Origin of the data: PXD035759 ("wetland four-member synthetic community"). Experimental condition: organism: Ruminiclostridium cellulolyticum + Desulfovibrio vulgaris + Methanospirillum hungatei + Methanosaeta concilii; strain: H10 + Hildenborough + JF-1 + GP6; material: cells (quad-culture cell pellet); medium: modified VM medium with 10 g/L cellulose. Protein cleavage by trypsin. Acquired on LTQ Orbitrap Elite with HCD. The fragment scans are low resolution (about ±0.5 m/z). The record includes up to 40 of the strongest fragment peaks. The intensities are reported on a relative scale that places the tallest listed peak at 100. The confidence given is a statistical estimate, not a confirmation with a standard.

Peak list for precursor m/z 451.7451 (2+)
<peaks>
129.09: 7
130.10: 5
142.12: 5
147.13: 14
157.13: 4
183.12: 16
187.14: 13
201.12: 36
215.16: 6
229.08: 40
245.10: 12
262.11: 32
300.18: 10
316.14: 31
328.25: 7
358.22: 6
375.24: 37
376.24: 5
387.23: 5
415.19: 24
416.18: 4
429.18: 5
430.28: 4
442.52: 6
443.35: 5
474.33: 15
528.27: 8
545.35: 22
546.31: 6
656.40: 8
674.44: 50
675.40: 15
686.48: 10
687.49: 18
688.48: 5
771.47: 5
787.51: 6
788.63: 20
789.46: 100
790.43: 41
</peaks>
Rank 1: IDEAVIDK (0.99)
Calculated mass: 901.4757 Da | Mass error: -0.0 ppm | Order not shown by the fragments: none
Explained peaks:
<peaks>
129.09: 7 (y1-H2O)
130.10: 5 (?)
142.12: 5 (?)
147.13: 14 (y1)
157.13: 4 (?)
183.12: 16 (?)
187.14: 13 (?)
201.12: 36 (a2)
215.16: 6 (?)
229.08: 40 (b2)
245.10: 12 (y2-NH3)
262.11: 32 (y2)
300.18: 10 (?)
316.14: 31 (?)
328.25: 7 (?)
358.22: 6 (?)
375.24: 37 (y3)
376.24: 5 (y3+i)
387.23: 5 (?)
415.19: 24 (?)
416.18: 4 (?)
429.18: 5 (b4)
430.28: 4 (?)
442.52: 6 (?)
443.35: 5 (?)
474.33: 15 (y4)
528.27: 8 (b5)
545.35: 22 (y5)
546.31: 6 (y5+i)
656.40: 8 (y6-H2O)
674.44: 50 (y6)
675.40: 15 (y6+i)
686.48: 10 (?)
687.49: 18 (?)
688.48: 5 (?)
771.47: 5 (y7-H2O)
787.51: 6 (?)
788.63: 20 (?)
789.46: 100 (y7)
790.43: 41 (y7+i)
</peaks>